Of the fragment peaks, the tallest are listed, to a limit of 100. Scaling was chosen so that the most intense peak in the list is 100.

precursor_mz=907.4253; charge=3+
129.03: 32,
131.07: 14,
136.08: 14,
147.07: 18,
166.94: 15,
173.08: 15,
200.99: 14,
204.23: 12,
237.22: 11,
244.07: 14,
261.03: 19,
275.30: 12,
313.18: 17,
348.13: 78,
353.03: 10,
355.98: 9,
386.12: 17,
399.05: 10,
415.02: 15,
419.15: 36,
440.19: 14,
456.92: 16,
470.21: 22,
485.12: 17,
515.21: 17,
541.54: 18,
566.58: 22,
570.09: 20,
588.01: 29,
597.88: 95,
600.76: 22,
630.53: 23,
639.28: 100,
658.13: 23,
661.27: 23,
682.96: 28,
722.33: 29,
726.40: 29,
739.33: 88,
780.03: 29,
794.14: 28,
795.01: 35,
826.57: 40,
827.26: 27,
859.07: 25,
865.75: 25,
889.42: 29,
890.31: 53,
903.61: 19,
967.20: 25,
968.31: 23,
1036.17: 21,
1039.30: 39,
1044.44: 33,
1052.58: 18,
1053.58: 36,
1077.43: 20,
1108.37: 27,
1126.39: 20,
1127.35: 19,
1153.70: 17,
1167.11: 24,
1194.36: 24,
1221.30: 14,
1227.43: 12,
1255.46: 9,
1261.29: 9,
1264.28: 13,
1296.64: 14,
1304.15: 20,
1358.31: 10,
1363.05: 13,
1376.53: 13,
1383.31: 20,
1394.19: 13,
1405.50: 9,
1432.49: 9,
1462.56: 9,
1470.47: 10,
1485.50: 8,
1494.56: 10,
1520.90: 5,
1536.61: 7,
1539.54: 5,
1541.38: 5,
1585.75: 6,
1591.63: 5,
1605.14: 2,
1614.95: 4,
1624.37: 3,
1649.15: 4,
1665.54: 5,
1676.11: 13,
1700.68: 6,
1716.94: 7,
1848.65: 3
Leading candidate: TNHIGHSGYLNTVTVSPDGSLC(triox)ASGGK
Confidence: 90%
Modified residues: trioxidation on C22; Precursor error: +1.2 ppm; Explained intensity: 35%; Bond coverage: 13 of 26; Precursor neutral mass: 2719.254 Da; Stretches of unproven order: T1-H3, I4-N11, T12-V15, G19-S20
Labelled peaks:
* 129.03 = y1-H2O
* 131.07 = y3^2+
* 136.08 = imm(Y)
* 147.07 = y1
* 204.23 = y2
* 244.07 = y3-NH3
* 261.03 = y3
* 348.13 = y4
* 353.03 = b3
* 419.15 = y5
* 570.09 = y6
* 597.88 = b11^2+
* 682.96 = y7
* 739.33 = b14-H2O^2+
* 827.26 = y9
* 890.31 = b17^2+
* 1039.30 = y11
* 1108.37 = y12-H2O
* 1126.39 = y12
* 1194.36 = b11
* 1376.53 = b13-H2O

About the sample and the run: Sample from Xenopus laevis. Sample details: material: egg extract; extract: biotinylated H3.3 N-terminal tail peptide pull-down, streptavidin beads. Enzymatic digestion was performed using trypsin. Acquisition details: instrument Orbitrap Fusion, fragmentation HCD. Fragments were measured at unit resolution, so match them within 0.5 m/z.